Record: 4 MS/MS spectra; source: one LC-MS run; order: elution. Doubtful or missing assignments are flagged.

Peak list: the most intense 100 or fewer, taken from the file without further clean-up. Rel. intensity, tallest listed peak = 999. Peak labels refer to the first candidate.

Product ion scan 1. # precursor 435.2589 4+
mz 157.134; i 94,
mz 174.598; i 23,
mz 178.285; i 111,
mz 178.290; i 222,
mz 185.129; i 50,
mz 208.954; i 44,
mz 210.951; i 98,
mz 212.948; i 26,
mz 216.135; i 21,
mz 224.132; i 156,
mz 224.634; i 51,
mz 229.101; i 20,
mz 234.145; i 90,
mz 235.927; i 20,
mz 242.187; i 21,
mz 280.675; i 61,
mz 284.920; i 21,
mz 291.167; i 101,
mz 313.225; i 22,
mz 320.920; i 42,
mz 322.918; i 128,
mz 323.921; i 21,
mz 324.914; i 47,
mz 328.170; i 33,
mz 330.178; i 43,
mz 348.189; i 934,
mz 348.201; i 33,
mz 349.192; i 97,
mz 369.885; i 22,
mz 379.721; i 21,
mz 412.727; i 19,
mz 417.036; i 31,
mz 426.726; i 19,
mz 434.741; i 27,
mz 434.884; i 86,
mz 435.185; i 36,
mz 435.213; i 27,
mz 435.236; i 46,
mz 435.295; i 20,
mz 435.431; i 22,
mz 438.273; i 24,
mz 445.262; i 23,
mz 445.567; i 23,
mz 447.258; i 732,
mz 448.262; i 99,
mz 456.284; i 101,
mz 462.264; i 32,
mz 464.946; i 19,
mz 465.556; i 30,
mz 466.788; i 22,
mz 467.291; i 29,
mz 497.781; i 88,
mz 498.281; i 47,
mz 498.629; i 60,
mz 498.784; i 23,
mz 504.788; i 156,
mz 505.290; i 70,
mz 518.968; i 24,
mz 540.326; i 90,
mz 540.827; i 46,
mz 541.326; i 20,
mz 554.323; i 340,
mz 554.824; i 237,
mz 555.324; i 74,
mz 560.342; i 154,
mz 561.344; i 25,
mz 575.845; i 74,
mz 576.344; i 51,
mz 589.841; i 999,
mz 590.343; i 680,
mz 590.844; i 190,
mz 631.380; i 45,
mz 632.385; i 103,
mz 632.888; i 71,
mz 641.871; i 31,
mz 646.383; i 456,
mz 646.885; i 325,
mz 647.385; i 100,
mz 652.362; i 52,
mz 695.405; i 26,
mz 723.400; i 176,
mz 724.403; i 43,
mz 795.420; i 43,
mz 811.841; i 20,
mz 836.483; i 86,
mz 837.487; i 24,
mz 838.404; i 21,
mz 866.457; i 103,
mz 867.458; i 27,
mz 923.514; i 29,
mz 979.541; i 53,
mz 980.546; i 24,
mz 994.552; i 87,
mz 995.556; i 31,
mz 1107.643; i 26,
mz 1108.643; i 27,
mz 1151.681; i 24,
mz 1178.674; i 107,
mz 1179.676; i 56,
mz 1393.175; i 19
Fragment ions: 234.145 [y2], 291.167 [y3], 348.189 [y4], 174.598 [y4 2+], 447.258 [y5], 224.132 [y5 2+], 560.342 [y6], 280.675 [y6 2+], 631.380 [y7], 641.871 [y13 2+], 185.129 [b2], 313.225 [b3], 456.284 [b4], 504.788 [b9 2+], 1107.643 [b10], 554.323 [b10 2+], 369.885 [b10 3+], 1178.674 [b11], 589.841 [b11 2+], 646.383 [b12 2+], 216.135 [y2-H2O], 330.178 [y4-H2O], 438.273 [b4-H2O], 157.134 [a2], 229.101 [int(PM)], 242.187 [int(LK)], 328.170 [int(PMV)], 652.362 [int(PARPMV)], 224.634 [y5 2+ isotope], 349.192 [y4 isotope], 448.262 [y5 isotope], 505.290 [b9 2+ isotope], 554.824 [b10 2+ isotope], 555.324 [b10 2+ 2nd isotope], 561.344 [y6 isotope], 590.343 [b11 2+ isotope], 590.844 [b11 2+ 2nd isotope], 646.885 [b12 2+ isotope], 647.385 [b12 2+ 2nd isotope], 1108.643 [b10 isotope], 1179.676 [b11 isotope]
Likeliest peptide: ALKE[Methyl]PARPMVAIVGGSK
Posterior probability: 0.85
Other candidates: another sequence or form (0.15)
Calculated mass: 1736.9971 Da | Error: +5.4 ppm | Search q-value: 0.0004 | Organism: Escherichia coli | Stretches of unproven order: A1-L2, P5-M9, S16-K17

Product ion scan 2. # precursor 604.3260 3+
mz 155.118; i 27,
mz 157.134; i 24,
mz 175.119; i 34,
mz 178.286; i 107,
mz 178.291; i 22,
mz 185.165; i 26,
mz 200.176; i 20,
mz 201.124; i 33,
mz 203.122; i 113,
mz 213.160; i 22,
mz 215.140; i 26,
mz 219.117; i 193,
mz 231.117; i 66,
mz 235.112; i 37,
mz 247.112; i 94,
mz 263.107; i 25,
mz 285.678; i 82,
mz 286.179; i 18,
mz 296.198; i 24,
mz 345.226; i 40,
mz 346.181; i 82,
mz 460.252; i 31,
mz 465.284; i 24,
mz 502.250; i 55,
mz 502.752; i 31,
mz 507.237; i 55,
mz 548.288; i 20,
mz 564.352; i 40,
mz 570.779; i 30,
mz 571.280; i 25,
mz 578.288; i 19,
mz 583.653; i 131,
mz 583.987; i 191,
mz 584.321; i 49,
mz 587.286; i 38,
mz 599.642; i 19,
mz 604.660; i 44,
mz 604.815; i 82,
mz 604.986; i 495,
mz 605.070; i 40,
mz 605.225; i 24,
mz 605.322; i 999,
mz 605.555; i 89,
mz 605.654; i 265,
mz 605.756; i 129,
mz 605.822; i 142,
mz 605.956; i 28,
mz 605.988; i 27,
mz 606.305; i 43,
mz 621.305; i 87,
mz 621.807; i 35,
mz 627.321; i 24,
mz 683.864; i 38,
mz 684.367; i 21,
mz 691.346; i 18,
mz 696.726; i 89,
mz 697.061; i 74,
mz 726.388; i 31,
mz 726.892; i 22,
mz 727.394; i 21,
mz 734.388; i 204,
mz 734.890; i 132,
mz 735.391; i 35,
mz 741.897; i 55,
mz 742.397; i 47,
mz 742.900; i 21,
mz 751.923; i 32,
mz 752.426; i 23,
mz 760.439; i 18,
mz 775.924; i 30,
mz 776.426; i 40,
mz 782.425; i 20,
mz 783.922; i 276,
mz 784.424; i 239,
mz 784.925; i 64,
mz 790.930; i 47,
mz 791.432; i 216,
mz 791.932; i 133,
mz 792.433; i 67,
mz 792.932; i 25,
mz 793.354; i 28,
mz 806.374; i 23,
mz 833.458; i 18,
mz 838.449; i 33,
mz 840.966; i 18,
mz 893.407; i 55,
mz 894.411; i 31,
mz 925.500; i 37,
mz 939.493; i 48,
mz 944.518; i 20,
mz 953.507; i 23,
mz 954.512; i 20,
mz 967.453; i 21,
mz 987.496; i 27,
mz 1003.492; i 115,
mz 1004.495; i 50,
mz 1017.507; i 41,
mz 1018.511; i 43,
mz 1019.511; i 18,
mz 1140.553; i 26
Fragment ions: none made
Likeliest peptide: unknown

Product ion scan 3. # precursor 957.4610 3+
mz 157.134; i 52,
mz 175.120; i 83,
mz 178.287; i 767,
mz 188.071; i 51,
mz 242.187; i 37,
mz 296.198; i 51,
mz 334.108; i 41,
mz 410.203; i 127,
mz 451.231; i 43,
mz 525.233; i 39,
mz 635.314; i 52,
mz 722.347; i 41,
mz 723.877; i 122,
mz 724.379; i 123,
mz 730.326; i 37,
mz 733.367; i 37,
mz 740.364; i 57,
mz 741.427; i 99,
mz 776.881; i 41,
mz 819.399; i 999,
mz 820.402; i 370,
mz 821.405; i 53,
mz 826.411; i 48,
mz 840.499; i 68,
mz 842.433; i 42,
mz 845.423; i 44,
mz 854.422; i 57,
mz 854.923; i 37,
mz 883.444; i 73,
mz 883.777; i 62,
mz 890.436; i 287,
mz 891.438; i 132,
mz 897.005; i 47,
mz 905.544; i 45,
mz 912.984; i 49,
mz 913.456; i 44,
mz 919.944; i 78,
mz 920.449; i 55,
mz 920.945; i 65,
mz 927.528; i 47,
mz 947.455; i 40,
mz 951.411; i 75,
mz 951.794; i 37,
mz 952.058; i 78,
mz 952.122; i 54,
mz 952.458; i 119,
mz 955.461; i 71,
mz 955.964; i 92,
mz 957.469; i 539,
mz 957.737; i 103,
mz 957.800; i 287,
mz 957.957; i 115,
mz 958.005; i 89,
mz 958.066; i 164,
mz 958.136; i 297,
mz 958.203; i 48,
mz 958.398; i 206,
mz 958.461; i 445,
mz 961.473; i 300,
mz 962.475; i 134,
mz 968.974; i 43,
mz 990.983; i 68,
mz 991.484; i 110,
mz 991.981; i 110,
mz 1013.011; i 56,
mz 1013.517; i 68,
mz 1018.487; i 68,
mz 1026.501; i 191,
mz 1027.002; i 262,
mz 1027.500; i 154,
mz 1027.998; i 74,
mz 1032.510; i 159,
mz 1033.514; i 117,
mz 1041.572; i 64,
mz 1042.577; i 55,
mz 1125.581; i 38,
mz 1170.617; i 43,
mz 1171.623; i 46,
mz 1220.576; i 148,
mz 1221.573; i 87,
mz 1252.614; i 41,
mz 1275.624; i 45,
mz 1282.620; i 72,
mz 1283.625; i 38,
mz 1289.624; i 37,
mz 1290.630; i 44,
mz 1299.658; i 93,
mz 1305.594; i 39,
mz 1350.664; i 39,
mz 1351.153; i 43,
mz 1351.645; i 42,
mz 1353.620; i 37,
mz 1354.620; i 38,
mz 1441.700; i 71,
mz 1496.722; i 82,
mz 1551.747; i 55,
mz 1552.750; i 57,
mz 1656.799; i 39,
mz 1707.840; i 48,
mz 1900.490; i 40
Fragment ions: 175.120 [y1], 635.314 [y7], 722.347 [y8], 819.399 [y9], 410.203 [y9 2+], 890.436 [y10], 961.473 [y11], 1032.510 [y12], 1220.576 [y14], 1290.630 [b12], 1551.747 [b15], 1707.840 [b17], 854.422 [b17 2+], 919.944 [b18 2+], 955.461 [b19 2+], 990.983 [b20 2+], 1026.501 [b21 2+], 451.231 [b5-H2O], 845.423 [b17-H2O 2+], 951.794 [prec-NH3 3+], 957.469 [prec 3+], 820.402 [y9 isotope], 821.405 [y9 2nd isotope], 854.923 [b17 2+ isotope], 891.438 [y10 isotope], 920.449 [b18 2+ isotope], 920.945 [b18 2+ 2nd isotope], 952.122 [prec-NH3 3+ isotope], 952.458 [prec-NH3 3+ 2nd isotope], 955.964 [b19 2+ isotope], 957.800 [prec 3+ isotope], 962.475 [y11 isotope], 991.484 [b20 2+ isotope], 991.981 [b20 2+ 2nd isotope], 1027.002 [b21 2+ isotope], 1027.500 [b21 2+ 2nd isotope], 1027.998 [b21 2+ 3rd isotope], 1033.514 [y12 isotope], 1221.573 [y14 isotope], 1552.750 [b15 isotope]
Likeliest peptide: GNPTVEAEVHLE[Methyl]GGFVGMAAAPSGASTGSR
Posterior probability: 0.20
Other candidates: GNPTVEAE[Methyl]VHLEGGFVGMAAAPSGASTGSR (0.15); another sequence or form (0.65)
These differ only in where the modification sits.

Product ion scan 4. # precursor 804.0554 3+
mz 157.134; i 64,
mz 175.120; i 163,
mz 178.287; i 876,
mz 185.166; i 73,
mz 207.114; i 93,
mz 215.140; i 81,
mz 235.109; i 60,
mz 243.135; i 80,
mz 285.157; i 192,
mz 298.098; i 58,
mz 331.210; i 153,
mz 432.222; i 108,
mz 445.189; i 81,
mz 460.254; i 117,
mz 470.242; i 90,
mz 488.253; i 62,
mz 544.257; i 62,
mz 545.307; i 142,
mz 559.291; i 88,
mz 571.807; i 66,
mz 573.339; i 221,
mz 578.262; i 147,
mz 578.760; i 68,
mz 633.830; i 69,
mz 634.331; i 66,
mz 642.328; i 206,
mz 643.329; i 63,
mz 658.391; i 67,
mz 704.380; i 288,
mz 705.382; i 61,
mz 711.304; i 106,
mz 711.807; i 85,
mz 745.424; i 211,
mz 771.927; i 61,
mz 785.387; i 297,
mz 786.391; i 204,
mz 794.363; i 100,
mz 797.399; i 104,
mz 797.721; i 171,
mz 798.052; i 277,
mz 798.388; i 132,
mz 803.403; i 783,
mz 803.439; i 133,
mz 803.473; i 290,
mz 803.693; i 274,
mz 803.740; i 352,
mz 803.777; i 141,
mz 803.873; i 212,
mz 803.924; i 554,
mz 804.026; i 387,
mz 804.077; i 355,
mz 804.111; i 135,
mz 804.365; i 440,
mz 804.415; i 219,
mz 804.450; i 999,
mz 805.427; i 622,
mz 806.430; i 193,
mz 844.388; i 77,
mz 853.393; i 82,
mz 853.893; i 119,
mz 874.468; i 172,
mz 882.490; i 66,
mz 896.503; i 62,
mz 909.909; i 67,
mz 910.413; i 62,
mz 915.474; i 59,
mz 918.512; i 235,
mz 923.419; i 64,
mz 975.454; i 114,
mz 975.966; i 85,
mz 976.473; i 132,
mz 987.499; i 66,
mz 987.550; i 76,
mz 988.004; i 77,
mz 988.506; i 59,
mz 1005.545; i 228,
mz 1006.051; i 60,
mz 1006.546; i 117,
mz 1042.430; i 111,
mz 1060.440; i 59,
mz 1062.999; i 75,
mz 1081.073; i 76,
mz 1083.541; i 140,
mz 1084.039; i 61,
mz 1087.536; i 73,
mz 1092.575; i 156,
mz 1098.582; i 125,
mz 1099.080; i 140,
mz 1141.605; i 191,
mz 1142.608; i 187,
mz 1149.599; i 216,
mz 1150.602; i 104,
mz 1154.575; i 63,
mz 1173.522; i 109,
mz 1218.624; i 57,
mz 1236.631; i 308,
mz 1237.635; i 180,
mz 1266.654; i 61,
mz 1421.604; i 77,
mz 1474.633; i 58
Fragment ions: 175.120 [y1], 331.210 [y3], 460.254 [y4], 573.339 [y5], 704.380 [y6], 918.512 [y8], 1005.545 [y9], 1092.575 [y10], 1149.599 [y11], 1236.631 [y12], 1062.999 [y20 2+], 285.157 [b3], 445.189 [b4], 544.257 [b5], 1060.440 [b10], 1173.522 [b11], 1218.624 [y12-H2O], 1042.430 [b10-H2O], 797.721 [prec-H2O 3+], 798.052 [prec-NH3 3+], 705.382 [y6 isotope], 798.388 [prec-NH3 3+ isotope], 1006.546 [y9 isotope], 1150.602 [y11 isotope], 1237.635 [y12 isotope]
Likeliest peptide: NGLC[Carbamidomethyl]VDENGTLSGSSLTMIEGVR picked at isotope +1
Posterior probability: 0.99
Calculated mass: 2408.1312 Da | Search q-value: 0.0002 | Organism: Escherichia coli | Stretches of unproven order: N1-L3, D6-T10, L16-T17, G21-V22

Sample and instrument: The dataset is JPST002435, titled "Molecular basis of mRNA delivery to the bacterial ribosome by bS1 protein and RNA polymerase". The sample material stems from Escherichia coli. Whole-cell cross-linking of E. coli, RpoB pull-down, digestion, peptide size-exclusion chromatography fractionation; LC-MS/MS on Orbitrap Fusion Lumos. Conditions of this sample: fraction: peptide SEC fraction 8. The sample was digested using trypsin. Instrument: Orbitrap Fusion Lumos, HCD.